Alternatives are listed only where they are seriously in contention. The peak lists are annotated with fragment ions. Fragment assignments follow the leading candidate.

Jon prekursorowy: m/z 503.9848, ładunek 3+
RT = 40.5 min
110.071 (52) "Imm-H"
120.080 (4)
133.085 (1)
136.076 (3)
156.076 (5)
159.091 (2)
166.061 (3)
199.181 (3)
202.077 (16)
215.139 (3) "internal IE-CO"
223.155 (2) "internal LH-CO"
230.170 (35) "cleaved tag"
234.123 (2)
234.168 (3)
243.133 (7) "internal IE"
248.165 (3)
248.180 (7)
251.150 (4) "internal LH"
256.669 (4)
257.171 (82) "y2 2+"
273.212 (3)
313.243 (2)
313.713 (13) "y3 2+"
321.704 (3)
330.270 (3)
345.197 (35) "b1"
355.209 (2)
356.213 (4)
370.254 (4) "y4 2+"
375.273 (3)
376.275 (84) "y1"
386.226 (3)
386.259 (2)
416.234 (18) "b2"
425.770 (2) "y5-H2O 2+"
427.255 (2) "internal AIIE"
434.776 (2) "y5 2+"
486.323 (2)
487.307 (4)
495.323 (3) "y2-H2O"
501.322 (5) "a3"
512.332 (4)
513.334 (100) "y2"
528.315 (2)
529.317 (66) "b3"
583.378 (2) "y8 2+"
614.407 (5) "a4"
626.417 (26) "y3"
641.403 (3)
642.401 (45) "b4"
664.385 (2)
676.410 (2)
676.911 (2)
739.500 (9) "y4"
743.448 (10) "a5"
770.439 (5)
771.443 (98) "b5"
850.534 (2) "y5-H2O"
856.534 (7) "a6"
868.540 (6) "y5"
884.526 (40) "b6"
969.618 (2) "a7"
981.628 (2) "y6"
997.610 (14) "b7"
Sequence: (tmt)-N(deam)AIIELLHK(tmt)
Certainty: 99%
Precursor mass error: -0.4 ppm
Matched intensity: 88%
Cleavages seen: 8 of 8
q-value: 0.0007
Observed mass: 1508.933 Da

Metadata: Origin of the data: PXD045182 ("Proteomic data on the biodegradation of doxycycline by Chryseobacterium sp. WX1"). Taxonomy: Chryseobacterium sp. P567. Cells lysed in 8 M urea/1% SDS with sonication, BCA quantified, reduced, alkylated, digested; peptides TMT-labelled, pooled, fractionated by high-pH C18 UPLC; fractions analysed on Orbitrap Exploris 480. The sample: strain: WX1; material: cells; time: 24 h; medium: doxycycline degradation medium. The peptides come from proteins digested with trypsin. Recorded with HCD fragmentation (instrument: Orbitrap Exploris 480).